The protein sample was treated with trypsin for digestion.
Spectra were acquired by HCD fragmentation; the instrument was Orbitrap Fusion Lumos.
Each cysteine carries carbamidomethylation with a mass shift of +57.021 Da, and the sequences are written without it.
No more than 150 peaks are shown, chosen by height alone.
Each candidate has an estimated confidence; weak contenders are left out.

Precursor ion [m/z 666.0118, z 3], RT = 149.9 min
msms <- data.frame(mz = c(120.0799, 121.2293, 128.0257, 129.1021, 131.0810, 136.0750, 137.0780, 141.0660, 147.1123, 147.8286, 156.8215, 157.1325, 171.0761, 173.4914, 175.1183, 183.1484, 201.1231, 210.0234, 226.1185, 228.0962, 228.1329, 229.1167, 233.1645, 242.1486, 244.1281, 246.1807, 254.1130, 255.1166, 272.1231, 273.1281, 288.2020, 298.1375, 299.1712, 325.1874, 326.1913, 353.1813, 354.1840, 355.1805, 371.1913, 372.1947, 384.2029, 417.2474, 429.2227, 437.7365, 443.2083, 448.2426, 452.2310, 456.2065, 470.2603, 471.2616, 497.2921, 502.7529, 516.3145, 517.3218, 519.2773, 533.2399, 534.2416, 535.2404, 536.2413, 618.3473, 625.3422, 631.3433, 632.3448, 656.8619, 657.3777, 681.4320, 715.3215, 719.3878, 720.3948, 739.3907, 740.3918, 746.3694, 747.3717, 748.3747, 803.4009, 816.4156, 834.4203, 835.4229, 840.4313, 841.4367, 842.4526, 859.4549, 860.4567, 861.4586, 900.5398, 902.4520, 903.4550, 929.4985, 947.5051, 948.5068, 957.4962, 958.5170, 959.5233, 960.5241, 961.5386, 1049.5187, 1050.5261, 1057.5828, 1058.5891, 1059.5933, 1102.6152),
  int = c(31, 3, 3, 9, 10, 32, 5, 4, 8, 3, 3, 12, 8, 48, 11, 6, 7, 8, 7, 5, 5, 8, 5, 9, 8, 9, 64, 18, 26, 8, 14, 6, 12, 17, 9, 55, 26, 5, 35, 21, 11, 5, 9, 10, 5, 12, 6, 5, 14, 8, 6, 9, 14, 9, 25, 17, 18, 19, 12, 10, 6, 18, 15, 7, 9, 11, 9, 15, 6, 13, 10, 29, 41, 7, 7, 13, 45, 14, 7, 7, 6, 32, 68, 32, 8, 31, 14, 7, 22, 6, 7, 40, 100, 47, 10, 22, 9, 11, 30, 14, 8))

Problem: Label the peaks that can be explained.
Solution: 120.0799 = imm F, 129.1021 = y1-H2O, 136.0750 = imm Y, 137.0780 = imm Y iso1, 147.1123 = y1, 246.1807 = y2, 384.2029 = b3, 448.2426 = y4, 497.2921 = b4, 519.2773 = y5, 618.3473 = y6, 625.3422 = b5, 719.3878 = y7, 720.3948 = y7 iso1, 739.3907 = b6, 740.3918 = b6 iso1, 816.4156 = y8-H2O, 834.4203 = y8, 835.4229 = y8 iso1, 902.4520 = b7, 903.4550 = b7 iso1, 929.4985 = y9-H2O, 947.5051 = y9, 948.5068 = y9 iso1, 1049.5187 = b8, 1050.5261 = b8 iso1

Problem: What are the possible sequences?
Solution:
- VFHLQNYFIDTVASDVK	0.99